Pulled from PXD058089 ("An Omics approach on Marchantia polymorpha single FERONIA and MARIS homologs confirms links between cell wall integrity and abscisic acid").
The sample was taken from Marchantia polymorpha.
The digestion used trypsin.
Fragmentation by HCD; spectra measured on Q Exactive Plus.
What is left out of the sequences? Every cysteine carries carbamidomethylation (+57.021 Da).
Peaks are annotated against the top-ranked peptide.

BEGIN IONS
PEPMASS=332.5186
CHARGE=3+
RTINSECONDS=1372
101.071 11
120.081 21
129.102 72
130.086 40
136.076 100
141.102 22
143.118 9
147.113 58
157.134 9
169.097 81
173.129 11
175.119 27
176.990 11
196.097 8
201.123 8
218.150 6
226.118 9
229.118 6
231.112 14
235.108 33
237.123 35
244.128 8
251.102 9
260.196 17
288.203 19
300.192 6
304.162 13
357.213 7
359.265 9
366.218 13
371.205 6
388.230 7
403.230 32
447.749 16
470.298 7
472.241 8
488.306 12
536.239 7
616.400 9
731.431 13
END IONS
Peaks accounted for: y1-H2O = 129.102, y1-NH3 = 130.086, Y immonium = 136.076, y1 = 147.113, EV-CO internal = 201.123, EV internal = 229.118, a2 = 237.123, DK internal = 244.128, y2 = 260.196, y5-NH3^2 = 300.192, y6-H2O^2 = 357.213, y3 = 359.265, y6^2 = 366.218, y7^2 = 447.749, y4-H2O = 470.298, DKEV internal = 472.241, y4 = 488.306, y5 = 616.400, y6 = 731.431
Possible peptides:
1. TYDKEVLK (prob. 99%)
Modifications: none
Theoretical neutral mass: 994.5335 Da
Precursor mass error: +0.5 ppm
Share of listed intensity explained: 55%
Bond coverage: 7 of 7
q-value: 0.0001
Source protein: Ribulose bisphosphate carboxylase/oxygenase activase AAA helical domain-containing protein (AXG93_2752s1910, A0A176VVL5)
Protein positions: 416-423
Taxon: Marchantia polymorpha
Residues whose order the peaks leave open: none